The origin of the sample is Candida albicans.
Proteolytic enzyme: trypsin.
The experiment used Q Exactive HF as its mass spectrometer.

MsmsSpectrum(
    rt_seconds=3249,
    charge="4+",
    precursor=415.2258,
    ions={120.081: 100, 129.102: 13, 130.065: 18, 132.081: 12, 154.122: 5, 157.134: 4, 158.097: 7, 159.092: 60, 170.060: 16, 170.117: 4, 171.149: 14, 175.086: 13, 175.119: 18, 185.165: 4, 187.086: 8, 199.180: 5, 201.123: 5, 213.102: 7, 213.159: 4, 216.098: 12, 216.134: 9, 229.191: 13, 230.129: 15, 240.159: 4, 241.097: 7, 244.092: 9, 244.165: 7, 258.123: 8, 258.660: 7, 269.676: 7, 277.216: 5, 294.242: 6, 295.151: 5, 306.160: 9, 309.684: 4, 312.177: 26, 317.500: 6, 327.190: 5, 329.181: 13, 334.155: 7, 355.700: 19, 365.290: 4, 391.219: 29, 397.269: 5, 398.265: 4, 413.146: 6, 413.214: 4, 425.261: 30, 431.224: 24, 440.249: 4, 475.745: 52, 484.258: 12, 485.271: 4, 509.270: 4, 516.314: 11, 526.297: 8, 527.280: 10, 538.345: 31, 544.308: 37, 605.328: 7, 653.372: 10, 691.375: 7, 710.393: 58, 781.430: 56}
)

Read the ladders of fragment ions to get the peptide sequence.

The neutral mass is 1656.874 Da for the 4+ precursor at m/z 415.2258.

y ladder (C-terminus first), start = water + proton (19.018):
y1 175.119: +156.101 = R
y2 312.177: +137.058 = H
y3 425.261: +113.084 = L/I
y4 538.345: +113.084 = L/I
y5 653.372: +115.027 = D
y6 710.393: +57.021 = G
y7 781.430: +71.037 = A
From the end of the y ladder to the whole peptide (MH+): 876.45 = a gap (residues unknown)

b fragments, read from the N-terminus, starting with one proton (1.007):
b2 216.134: +215.127 = a mass that would fit K + S
b4 431.224: +215.090 = a mass that would fit N + T, or Q + S
b5 544.308: +113.084 = L/I
b6 691.375: +147.067 = F

b 691.375 plus y 781.430 differs from the neutral mass plus two protons by 186.08 = W

Reading, N- to C-terminus: <215.127><215.090>LFWAGDLLHR (unresolved stretches are given as masses). Any L could be I.

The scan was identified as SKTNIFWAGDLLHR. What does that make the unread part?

The gap of 215.127 is SK, calculated 215.127.
The gap of 215.090 is TN, calculated 215.091.
Peptide mass: 1656.874 Da (calculated).

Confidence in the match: confident
Ion assignments: {"175.119": "y1", "312.177": "y2", "425.261": "y3", "538.345": "y4", "269.676": "y4²⁺", "653.372": "y5", "327.190": "y5²⁺", "710.393": "y6", "355.700": "y6²⁺", "781.430": "y7", "391.219": "y7²⁺", "484.258": "y8²⁺", "216.134": "b2", "431.224": "b4", "544.308": "b5", "691.375": "b6", "295.151": "y2-NH3", "475.745": "y8-NH3²⁺", "605.328": "y10-H2O²⁺", "413.214": "b4-H2O", "526.297": "b5-H2O", "527.280": "b5-NH3", "516.314": "a5", "216.098": "internal-TN", "230.129": "internal-WA-CO", "244.092": "internal-AGD", "258.123": "internal-WA", "306.160": "internal-FW-CO", "329.181": "internal-TNI", "334.155": "internal-FW", "120.081": "Imm-F"}